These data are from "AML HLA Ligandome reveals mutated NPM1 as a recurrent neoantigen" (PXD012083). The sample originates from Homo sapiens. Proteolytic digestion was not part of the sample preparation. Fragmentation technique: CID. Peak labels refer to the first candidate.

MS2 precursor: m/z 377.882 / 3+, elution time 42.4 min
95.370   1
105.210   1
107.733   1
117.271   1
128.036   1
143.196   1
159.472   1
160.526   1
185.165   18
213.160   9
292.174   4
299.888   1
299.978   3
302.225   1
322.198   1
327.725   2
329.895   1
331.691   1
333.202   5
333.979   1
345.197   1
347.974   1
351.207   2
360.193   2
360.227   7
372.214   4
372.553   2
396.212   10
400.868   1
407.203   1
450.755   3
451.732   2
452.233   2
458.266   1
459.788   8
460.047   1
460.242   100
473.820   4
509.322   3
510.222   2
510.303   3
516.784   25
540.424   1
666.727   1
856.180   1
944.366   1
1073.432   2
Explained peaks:
y3 407.203
y5++ 331.691
y6++ 396.212
y7++ 460.242
y8++ 516.784
b2 213.160
y7-NH3++ 451.732
a2 185.165
Putative IDs: {"VLQERVMTR": 0.99}
PTMs: none; Molecular formula: C47H86N16O14S; Explained intensity: 66%; Cleavages seen: 5 of 8; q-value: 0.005; Protein: Adenosine 3'-phospho 5'-phosphosulfate transporter 1 (SLC35B2, Q8TB61); Protein positions: 128-136; Organism: Homo sapiens; Observed mass: 1130.624 Da